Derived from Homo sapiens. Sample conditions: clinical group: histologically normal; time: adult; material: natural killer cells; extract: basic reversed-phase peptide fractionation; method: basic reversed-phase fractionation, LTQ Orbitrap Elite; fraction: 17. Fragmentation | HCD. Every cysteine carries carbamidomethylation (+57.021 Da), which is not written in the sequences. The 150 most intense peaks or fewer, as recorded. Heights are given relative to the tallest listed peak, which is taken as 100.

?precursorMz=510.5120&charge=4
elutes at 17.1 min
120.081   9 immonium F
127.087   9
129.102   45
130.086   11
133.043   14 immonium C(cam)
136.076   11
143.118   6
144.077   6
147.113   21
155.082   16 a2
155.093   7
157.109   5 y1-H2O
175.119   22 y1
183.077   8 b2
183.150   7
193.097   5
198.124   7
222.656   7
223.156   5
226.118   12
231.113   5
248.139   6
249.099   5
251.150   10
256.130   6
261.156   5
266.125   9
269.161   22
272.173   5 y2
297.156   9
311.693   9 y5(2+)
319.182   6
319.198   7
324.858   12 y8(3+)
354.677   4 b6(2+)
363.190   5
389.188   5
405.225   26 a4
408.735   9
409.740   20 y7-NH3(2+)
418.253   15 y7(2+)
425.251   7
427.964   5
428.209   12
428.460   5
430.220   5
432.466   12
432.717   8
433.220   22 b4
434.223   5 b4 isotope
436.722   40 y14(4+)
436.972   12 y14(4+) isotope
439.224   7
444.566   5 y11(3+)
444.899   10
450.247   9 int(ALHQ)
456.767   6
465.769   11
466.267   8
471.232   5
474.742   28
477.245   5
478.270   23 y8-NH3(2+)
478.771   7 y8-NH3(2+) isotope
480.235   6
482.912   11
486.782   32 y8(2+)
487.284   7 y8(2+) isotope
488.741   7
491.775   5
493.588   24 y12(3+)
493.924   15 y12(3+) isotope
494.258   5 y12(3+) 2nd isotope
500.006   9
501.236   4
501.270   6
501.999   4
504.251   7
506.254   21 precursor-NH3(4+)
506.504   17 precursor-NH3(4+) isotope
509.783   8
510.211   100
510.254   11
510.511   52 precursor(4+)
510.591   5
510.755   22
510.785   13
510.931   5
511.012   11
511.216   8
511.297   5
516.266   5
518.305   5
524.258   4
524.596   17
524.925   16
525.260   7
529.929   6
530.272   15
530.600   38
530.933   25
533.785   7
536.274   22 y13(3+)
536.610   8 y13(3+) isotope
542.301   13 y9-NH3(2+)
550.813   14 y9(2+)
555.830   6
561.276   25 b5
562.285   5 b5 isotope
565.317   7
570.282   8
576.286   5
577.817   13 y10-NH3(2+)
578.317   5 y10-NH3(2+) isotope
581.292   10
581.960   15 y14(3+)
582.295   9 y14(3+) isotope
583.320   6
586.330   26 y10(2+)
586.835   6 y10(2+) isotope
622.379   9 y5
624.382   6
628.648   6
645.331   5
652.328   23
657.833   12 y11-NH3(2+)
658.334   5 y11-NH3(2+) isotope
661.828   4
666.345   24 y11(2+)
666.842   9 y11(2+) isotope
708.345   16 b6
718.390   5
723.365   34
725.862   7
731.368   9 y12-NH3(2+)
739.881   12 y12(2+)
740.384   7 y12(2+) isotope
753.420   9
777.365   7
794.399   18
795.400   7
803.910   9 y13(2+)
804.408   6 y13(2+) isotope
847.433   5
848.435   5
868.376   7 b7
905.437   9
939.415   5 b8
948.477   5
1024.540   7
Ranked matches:
  [Gln->pyro-Glu]-QALHQFCAQHGRPPRPR, 99%
Monoisotopic mass: 2038.0180 Da; Error: +0.4 ppm; Bonds covered: 12 of 16; Source protein: Ubiquitin-like modifier-activating enzyme 1 (UBA1, P22314); Organism: Homo sapiens; Stretches of unproven order: Q1-A2, G11-R12, P13-R15